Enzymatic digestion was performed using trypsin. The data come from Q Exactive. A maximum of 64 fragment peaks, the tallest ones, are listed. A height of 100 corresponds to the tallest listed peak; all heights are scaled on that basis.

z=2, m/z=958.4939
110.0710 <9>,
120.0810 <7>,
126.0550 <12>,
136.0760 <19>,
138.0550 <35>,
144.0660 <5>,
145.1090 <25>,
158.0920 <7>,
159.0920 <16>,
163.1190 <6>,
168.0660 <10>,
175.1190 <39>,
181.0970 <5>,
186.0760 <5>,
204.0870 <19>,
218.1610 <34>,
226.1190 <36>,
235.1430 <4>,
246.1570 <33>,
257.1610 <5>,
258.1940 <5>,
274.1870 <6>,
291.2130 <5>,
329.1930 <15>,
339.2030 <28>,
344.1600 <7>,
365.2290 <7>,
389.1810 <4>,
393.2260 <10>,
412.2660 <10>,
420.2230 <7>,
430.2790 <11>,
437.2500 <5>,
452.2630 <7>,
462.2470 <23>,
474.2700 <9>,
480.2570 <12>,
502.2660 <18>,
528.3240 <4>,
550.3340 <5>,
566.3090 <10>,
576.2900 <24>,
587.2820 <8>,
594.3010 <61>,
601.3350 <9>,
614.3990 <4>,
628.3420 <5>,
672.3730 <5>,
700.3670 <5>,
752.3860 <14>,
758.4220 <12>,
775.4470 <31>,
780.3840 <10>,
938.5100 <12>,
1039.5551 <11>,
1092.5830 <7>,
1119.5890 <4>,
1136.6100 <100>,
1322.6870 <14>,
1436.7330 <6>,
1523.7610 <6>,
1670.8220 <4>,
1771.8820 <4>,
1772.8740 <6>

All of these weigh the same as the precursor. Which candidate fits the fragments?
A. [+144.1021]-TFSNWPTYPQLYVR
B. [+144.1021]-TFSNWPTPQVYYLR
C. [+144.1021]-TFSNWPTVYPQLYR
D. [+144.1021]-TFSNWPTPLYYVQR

Final answer: A, [+144.1021]-TFSNWPTYPQLYVR. Count the b and y ions that match: 17 for A, 13 for B, 13 for C and 13 for D.

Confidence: almost certain
Peaks accounted for: 1136.6100 y(9); 594.3010 b(4); 175.1190 y(1); 226.1190 PQ internal; 218.1610 a(1); 246.1570 b(1); 775.4470 y(6); 339.2030 PQL internal; 145.1090 tag ion; 576.2900 b(4)-H2O; 462.2470 b(3)-H2O; 136.0760 Y immonium; 502.2660 YPQL internal; 159.0920 W immonium; 752.3860 a(5); 1322.6870 y(10); 758.4220 y(6)-NH3; 480.2570 b(3); 938.5100 y(7); 1039.5551 y(8); 393.2260 b(2); 780.3840 b(5); 566.3090 a(4); 601.3350 PQLYV internal; 587.2820 PTYPQ internal; 452.2630 a(3); 365.2290 a(2); 120.0810 F immonium; 420.2230 y(3)-NH3; 158.0920 y(1)-NH3; 1436.7330 y(11); 274.1870 y(2); 1523.7610 y(12); 257.1610 y(2)-NH3; 700.3670 PTYPQL internal; 437.2500 y(3); 550.3340 y(4); 1670.8220 y(13); 389.1810 YPQ internal; 1119.5890 y(9)-NH3